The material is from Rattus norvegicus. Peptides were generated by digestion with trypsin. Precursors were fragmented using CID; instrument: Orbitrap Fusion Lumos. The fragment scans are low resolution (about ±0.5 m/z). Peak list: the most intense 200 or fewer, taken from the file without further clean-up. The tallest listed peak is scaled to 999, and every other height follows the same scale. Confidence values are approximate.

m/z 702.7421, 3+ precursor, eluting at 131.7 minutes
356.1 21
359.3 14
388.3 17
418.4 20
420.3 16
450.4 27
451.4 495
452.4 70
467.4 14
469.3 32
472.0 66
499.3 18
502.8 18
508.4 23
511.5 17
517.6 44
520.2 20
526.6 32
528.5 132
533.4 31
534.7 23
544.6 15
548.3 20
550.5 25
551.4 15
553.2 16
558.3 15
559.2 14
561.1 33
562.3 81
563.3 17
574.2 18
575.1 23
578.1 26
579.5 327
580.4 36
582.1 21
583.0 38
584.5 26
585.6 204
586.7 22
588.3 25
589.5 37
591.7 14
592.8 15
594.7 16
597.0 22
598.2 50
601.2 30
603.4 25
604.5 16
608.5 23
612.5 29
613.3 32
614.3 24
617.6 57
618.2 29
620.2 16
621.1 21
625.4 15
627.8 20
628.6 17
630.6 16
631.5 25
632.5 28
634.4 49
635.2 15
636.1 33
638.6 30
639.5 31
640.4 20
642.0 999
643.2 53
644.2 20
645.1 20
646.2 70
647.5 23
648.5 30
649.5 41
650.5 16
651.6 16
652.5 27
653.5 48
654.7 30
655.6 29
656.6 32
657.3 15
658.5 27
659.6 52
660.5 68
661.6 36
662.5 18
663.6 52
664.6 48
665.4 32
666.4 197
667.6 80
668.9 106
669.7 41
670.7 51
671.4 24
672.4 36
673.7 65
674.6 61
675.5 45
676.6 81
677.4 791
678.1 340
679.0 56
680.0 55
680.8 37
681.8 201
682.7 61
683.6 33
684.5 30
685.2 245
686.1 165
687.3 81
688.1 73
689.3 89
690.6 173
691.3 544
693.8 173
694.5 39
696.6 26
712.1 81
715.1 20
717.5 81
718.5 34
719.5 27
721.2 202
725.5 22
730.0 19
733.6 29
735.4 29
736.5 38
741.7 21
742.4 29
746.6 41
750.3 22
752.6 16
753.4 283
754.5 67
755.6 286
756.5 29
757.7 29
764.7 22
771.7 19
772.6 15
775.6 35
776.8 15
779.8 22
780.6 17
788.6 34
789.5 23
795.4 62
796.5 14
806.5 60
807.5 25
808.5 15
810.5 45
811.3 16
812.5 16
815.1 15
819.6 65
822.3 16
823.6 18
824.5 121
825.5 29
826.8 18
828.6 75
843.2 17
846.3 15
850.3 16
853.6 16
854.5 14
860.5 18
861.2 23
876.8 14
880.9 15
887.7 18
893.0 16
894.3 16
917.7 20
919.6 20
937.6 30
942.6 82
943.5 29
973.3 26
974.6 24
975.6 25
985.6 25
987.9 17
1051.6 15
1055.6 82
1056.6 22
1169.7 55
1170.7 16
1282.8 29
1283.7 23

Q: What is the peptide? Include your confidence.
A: (tmtpro)-LVDYFLNLASSQK(tmtpro) [99%]

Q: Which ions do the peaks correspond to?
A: 451.4 (y1), 452.4 (y1+i), 528.5 (b6(2+)), 579.5 (y2), 580.4 (y2+i), 585.6 (b7(2+)), 632.5 (b3), 642.0 (b8(2+)), 666.4 (y3), 677.4 (b9(2+)), 712.1 (b10-H2O(2+)), 721.2 (b10(2+)), 753.4 (y4), 754.5 (y4+i), 755.6 (b11-H2O(2+)), 824.5 (y5), 825.5 (y5+i), 937.6 (y6), 942.6 (b5), 943.5 (b5+i), 1055.6 (b6), 1056.6 (b6+i), 1169.7 (b7), 1170.7 (b7+i), 1282.8 (b8), 1283.7 (b8+i)

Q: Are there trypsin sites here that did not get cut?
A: The peptide contains none.

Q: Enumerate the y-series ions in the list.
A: y1, y2, y3, y4, y5 and y6.